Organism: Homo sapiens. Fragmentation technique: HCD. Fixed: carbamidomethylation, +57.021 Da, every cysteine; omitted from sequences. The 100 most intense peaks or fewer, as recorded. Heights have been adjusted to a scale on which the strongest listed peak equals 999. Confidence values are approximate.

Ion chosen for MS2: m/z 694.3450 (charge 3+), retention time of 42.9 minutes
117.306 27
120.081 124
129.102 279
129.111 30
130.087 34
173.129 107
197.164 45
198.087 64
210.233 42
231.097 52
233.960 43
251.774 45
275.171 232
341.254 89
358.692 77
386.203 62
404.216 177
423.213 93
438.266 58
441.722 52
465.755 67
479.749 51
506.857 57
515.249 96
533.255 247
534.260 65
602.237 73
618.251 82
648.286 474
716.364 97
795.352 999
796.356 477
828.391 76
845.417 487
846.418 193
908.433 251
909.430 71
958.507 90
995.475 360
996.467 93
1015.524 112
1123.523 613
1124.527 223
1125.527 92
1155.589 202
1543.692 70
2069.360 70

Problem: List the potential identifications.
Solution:
1. KVLNNM(ox)EIGASLFDEEGAK	near certain

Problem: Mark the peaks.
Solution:
mz,ion
795.352,y7
1123.523,y11
845.417,b7
796.356,y7+i
648.286,y6
995.475,y9
129.102,y1-H2O
908.433,y8
533.255,y5
275.171,y3
1124.527,y11+i
1155.589,b11-H2O
846.418,b7+i
404.216,y4
120.081,Imm-F
1015.524,b9
716.364,b6
515.249,y5-H2O
423.213,b7²⁺
1125.527,y11+2i
958.507,b8
341.254,b3
358.692,b6²⁺
828.391,b7-NH3
909.430,y8+i
534.260,y5+i
386.203,y4-H2O
438.266,b4-NH3
479.749,b8²⁺
130.087,y1-NH3

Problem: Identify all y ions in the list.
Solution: y3, y4, y5, y6, y7, y8, y9 and y11.

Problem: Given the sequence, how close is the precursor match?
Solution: With a calculated m/z of 694.3455, the error comes to -0.7 ppm.